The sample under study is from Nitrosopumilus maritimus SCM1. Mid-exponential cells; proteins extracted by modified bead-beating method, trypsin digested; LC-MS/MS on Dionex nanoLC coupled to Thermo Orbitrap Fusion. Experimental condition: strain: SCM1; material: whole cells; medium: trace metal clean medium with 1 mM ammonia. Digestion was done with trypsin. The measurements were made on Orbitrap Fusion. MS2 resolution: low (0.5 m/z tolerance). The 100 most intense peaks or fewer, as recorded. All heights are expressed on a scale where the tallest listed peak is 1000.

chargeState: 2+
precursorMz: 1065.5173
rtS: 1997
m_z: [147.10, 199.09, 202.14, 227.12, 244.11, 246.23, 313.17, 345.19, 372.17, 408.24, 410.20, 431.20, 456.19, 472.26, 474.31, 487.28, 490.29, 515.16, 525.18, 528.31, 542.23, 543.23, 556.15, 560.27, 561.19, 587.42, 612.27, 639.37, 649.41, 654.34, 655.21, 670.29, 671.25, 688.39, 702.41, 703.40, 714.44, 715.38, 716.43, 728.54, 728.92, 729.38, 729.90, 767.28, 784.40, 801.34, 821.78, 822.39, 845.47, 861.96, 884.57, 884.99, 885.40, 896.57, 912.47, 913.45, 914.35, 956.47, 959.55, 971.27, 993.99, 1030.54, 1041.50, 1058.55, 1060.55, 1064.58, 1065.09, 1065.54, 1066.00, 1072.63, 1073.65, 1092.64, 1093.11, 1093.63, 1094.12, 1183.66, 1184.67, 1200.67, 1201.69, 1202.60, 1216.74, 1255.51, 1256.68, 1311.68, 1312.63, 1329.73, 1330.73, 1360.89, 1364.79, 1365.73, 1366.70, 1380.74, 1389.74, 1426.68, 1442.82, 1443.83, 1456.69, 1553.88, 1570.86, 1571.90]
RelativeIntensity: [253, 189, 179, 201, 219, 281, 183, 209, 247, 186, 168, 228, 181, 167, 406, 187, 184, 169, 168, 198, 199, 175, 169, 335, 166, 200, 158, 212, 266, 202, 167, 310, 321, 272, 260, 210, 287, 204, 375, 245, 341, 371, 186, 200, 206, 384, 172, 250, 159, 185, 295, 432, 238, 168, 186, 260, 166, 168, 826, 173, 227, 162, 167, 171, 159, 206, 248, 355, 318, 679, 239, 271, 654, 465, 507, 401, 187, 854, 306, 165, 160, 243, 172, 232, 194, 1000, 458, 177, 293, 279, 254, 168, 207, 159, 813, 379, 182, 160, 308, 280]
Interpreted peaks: 147.10 [y(1)]; 246.23 [y(2)]; 345.19 [y(3)]; 474.31 [y(4)]; 587.42 [y(5)]; 716.43 [y(6)]; 845.47 [y(7)]; 959.55 [y(8)]; 1072.63 [y(9)]; 1200.67 [y(10)]; 1329.73 [y(11)]; 1442.82 [y(12)]; 1570.86 [y(13)]; 202.14 [b(2)]; 431.20 [b(4)]; 560.27 [b(5)]; 688.39 [b(6)]; 801.34 [b(7)]; 1058.55 [b(9)]; 1183.66 [y(10)-NH3]; 1311.68 [y(11)-H2O]; 1553.88 [y(13)-NH3]; 542.23 [b(5)-H2O]; 670.29 [b(6)-H2O]; 671.25 [b(6)-NH3]; 784.40 [b(7)-NH3]; 912.47 [b(8)-H2O]; 913.45 [b(8)-NH3]; 1041.50 [b(9)-NH3]; 561.19 [b(5) isotope]; 914.35 [b(8)-NH3 isotope]; 1073.65 [y(9) isotope]; 1184.67 [y(10)-NH3 isotope]; 1201.69 [y(10) isotope]; 1312.63 [y(11)-H2O isotope]; 1330.73 [y(11) isotope]; 1443.83 [y(12) isotope]; 1571.90 [y(13) isotope]
ID: NSDNEQLEQINEEIEVVK - 0.99
Precursor error: +3.6 ppm
Intensity explained: 47%
Backbone bonds with an ion: 15 of 17
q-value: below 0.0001
Organism: Nitrosopumilus maritimus
Observed mass: 2129.020 Da
Order taken from the database: N1-S2, D3-N4